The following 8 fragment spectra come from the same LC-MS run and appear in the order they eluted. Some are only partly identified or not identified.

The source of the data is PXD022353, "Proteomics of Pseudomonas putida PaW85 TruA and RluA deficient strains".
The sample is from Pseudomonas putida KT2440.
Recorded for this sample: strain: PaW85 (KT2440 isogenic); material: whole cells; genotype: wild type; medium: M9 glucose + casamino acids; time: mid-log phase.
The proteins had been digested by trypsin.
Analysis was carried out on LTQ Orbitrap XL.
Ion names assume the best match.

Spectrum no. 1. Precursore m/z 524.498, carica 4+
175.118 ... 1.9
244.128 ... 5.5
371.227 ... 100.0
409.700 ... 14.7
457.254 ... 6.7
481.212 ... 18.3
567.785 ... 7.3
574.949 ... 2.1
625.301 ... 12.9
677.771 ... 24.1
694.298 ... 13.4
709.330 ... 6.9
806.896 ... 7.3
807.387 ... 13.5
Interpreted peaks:
ion	m/z
y1 +R	175.118
y4 +PAN	457.254
y6++ +KR	371.227
y9++ +YDD	567.785
y10++ +D	625.301
b5	709.330
b7++ +HD	481.212
b10++ +YDD	677.771
internal-DK	244.128
Ranking:
  FERFEHDYDDKRPANR	very likely
Explained intensity: 78%
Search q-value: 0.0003
From protein: Metal-pseudopaline receptor CntO (PP_3155, Q88I46)

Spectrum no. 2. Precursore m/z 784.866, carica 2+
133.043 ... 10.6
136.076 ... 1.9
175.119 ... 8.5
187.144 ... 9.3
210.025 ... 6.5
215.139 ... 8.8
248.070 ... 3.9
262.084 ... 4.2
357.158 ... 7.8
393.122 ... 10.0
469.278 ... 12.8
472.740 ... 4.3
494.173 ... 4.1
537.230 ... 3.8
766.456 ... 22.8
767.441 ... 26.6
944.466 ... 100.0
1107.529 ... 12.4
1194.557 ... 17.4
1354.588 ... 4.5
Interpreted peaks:
ion	m/z
y8	944.466
y8++	472.740
y9 +Y	1107.529
y10 +S	1194.557
y11 +C[+57.0215]	1354.588
b2 +IT	215.139
b3-H2O	357.158
a2	187.144
internal-C[+57.0215]S	248.070
internal-TC[+57.0215]	262.084
imm(C(cam))	133.043
imm(Y)	136.076
Ranking:
  ITC[+57.0215]SYPQDQTVEK	very likely
Explained intensity: 66%
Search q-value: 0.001
From protein: ATP-binding protein (PP_3024, Q88IH5)

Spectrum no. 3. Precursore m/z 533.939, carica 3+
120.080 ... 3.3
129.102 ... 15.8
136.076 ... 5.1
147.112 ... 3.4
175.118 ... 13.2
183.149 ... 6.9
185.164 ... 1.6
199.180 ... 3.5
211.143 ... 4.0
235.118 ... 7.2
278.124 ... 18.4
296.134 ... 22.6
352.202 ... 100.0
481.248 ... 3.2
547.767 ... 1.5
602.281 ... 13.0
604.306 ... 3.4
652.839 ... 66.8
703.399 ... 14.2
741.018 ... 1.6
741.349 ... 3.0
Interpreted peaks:
ion	m/z
y1 +R	175.118
y5	703.399
y5++	352.202
y8++ +FED	547.767
y9++ +L	604.306
y10++ +P	652.839
y11+++ +H	481.248
b3 +SAH	296.134
b3-H2O	278.124
internal-PL-CO	183.149
internal-PL	211.143
internal-HP	235.118
internal-PLFED	602.281
imm(F)	120.080
Ranking:
  SAHPLFEDPQFRR	very likely
Explained intensity: 89%
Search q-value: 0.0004
From protein: Quality control serine endoprotease DegS (degS, Q88NB1)

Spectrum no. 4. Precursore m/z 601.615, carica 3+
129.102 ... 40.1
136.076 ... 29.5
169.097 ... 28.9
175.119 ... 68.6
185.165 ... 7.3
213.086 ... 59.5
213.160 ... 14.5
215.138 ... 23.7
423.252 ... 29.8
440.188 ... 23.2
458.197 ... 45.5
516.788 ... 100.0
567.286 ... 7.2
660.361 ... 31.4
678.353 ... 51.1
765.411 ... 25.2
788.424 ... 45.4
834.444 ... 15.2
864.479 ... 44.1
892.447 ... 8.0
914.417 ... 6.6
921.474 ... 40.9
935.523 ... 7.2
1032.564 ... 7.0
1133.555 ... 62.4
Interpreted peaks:
ion	m/z
y1 +R	175.119
y5	678.353
y7 +GV	834.444
y8 +S	921.474
y10 +PD	1133.555
y10++	567.286
b5	458.197
b5-H2O	440.188
Ranking:
  QAGSNPDPDSGVEQVFR	very likely
Explained intensity: 38%
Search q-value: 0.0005
From protein: Tol-Pal system protein TolQ (tolQ, Q88NI8)

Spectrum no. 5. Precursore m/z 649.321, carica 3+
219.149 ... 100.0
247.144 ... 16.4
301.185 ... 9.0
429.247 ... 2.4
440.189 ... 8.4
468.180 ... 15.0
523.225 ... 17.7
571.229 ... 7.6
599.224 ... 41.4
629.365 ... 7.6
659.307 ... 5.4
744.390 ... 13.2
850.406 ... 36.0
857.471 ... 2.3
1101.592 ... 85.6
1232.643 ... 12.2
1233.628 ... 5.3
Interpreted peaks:
ion	m/z
y3 +GPK	301.185
y4 +Q	429.247
y6 +TV	629.365
y7 +D	744.390
y8 +I	857.471
y10 +PF	1101.592
y11 +M	1232.643
y16++	850.406
b2 +FV	247.144
b12++	659.307
a2	219.149
Ranking:
  FVGGESHMPFIDTVQGPK	very likely
Explained intensity: 75%
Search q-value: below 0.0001
From protein: Chaperone protein HscA homolog (hscA, Q88PK4)

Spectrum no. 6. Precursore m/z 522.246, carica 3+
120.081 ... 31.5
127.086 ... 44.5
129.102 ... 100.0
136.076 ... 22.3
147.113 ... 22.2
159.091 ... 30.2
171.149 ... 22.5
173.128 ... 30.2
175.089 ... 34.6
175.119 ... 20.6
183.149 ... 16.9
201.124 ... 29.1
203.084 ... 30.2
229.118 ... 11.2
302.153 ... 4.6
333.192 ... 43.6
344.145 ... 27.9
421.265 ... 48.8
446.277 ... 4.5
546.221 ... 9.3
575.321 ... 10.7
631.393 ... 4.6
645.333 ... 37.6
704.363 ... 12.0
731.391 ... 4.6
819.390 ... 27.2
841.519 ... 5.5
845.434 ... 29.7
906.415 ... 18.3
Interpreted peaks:
ion	m/z
y1 +K	147.113
y2 +W	333.192
y3 +I	446.277
y4 +E	575.321
y5 +E	704.363
y6 +D	819.390
y7 +S	906.415
b2 +AM	203.084
b3 +V	302.153
b5 +ED	546.221
y1-H2O	129.102
a2	175.089
internal-VED	344.145
imm(W)	159.091
Ranking:
  AMVEDLSDEEIWK	near certain
Explained intensity: 51%
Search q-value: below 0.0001
From protein: Pyruvate dehydrogenase E1 component (aceE, Q88QZ5)

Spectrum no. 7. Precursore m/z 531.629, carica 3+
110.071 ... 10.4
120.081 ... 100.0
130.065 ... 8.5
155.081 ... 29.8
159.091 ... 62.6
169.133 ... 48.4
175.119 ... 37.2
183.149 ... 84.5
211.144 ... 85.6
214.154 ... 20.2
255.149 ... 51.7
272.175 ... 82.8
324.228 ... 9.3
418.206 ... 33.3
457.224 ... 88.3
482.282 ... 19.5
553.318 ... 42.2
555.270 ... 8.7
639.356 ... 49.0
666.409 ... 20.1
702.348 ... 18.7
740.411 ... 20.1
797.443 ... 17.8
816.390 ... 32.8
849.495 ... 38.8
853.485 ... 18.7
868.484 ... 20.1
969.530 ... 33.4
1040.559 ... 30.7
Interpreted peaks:
ion	m/z
y1 +R	175.119
y4 +GHI	482.282
y6 +LA	666.409
y7 +M	797.443
y8 +A	868.484
y9 +T	969.530
b5	553.318
b10	1040.559
a2	272.175
imm(H)	110.071
imm(W)	159.091
Ranking:
  WLGPVATAMLAGHIR	likely
  WLGPVATAMLAGHLR	long shot

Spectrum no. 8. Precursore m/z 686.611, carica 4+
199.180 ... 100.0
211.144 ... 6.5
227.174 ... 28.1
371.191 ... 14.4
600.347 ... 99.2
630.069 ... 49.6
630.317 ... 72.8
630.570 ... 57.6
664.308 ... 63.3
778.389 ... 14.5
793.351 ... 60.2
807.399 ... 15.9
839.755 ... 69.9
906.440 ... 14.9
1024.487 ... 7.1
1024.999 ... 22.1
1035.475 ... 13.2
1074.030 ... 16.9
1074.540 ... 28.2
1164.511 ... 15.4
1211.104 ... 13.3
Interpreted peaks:
ion	m/z
y5	664.308
y6 +E	793.351
y7 +I	906.440
y8 +E	1035.475
y9 +E	1164.511
y17++	1024.487
y18++ +V	1074.030
y20+++ +SV	778.389
y21+++ +S	807.399
y22+++ +P	839.755
y22++++	630.069
b2 +IL	227.174
b22-NH3++	1211.104
a2	199.180
internal-LP	211.144
internal-PSSV	371.191
y22++++ isotope	630.317
y22++++ 2nd isotope	630.570
y18++ isotope	1074.540
Ranking:
  ILPSSVVNDAVKEKVEEIETEQMR	very likely
Explained intensity: 85%
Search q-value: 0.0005
From protein: Recombination-associated protein RdgC (rdgC, Q88M72)